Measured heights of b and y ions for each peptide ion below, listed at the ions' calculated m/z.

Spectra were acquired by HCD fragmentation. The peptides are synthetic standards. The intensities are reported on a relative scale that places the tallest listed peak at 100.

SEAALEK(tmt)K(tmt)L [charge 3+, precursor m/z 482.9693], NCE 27
132.102 1 y1
217.082 32 b2
288.119 19 b3
359.156 8 b4
423.812 16 y3++
472.240 2 b5
488.334 42 y4++
489.360 11 y2
544.876 46 y5++
580.394 46 y6++
615.913 100 y7++
658.403 2 b8++

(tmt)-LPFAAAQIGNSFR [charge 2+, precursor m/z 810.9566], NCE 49
175.119 66 y1
322.187 15 y2
343.254 100 b1
409.219 10 y3
440.307 8 b2
523.262 5 y4
580.284 12 y5
587.375 19 b3
658.413 29 b4
693.368 7 y6
729.450 19 b5
800.487 8 b6
821.426 3 y7
892.464 7 y8
928.545 3 b7
963.501 3 y9
1034.538 7 y10
1181.606 5 y11
1278.659 8 y12

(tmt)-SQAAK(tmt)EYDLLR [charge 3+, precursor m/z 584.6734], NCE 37
175.119 39 y1
288.203 2 y2
317.202 5 b1
401.287 43 y3
445.261 6 b2
472.800 10 b5++
516.298 8 b3
537.321 14 b6++
583.343 1 y7++
587.335 4 b4
618.861 8 y8++
654.380 4 y9++
676.367 100 b8++
679.377 7 y5
718.409 6 y10++
732.909 26 b9++
789.451 18 b10++
808.420 3 y6

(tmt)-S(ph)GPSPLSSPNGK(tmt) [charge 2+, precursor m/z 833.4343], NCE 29
376.276 21 y1
397.169 72 b1
433.297 24 y2
454.190 13 b2
514.801 8 y8++
547.340 5 y3
558.317 11 y9++
606.843 1 y10++
635.354 4 y11++
638.275 12 b4
644.393 100 y4
731.425 46 y5
818.457 63 y6
848.412 22 b6
931.541 5 y7
935.444 3 b7
1022.476 2 b8
1028.594 43 y8
1115.626 5 y9
1212.679 13 y10
1233.571 2 b10
1269.700 29 y11
1290.593 2 b11

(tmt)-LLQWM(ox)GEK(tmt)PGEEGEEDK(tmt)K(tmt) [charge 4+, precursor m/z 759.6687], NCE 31
343.254 33 b1
367.270 83 y2++
376.276 17 y1
456.338 17 b2
489.305 17 y4++
582.337 33 y6++
584.397 17 b3
645.033 33 y11+++
646.859 17 y7++
707.054 17 y13+++
730.920 50 b8++
739.891 17 y9++
788.417 100 y10++
898.474 17 y17+++
1060.078 33 y13++
1152.067 33 b16++

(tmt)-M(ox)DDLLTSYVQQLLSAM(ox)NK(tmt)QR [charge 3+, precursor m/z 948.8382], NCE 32
175.119 48 y1
303.178 22 y2
330.721 11 y3++
377.206 24 b1
387.743 14 y4++
461.261 16 y5++
492.233 29 b2
496.779 11 y6++
540.295 22 y7++
596.837 14 y8++
607.260 66 b3
653.379 20 y9++
717.408 15 y10++
720.344 22 b4
774.478 15 y4
781.438 23 y11++
833.428 47 b5
912.504 19 y13++
921.514 100 y5
934.475 46 b6
956.020 37 y14++
992.551 16 y6
1006.543 15 y15++
1021.507 20 b7
1063.085 17 y16++
1079.583 51 y7
1119.628 50 y17++
1177.141 21 y18++
1184.571 17 b8
1192.667 26 y8
1283.639 30 b9
1305.751 12 y9

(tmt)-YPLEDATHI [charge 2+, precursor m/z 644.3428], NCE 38
269.161 100 y2
370.208 12 y3
393.234 83 b1
441.246 7 y4
490.286 6 b2
556.273 5 y5
578.795 6 b8++
603.370 23 b3
685.315 2 y6
732.413 19 b4
847.440 71 b5
895.452 6 y8
918.477 38 b6
1019.525 37 b7

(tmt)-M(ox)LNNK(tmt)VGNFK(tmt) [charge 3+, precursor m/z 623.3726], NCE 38
376.276 52 y1
377.206 21 b1
490.290 5 b2
523.344 31 y2
538.320 13 b5++
575.871 22 y6++
587.855 13 b6++
604.333 6 b3
616.365 4 b7++
632.893 29 y7++
637.387 24 y3
673.387 8 b8++
689.914 51 y8++
694.409 100 y4
746.456 66 y9++
793.477 41 y5
1492.835 15 b9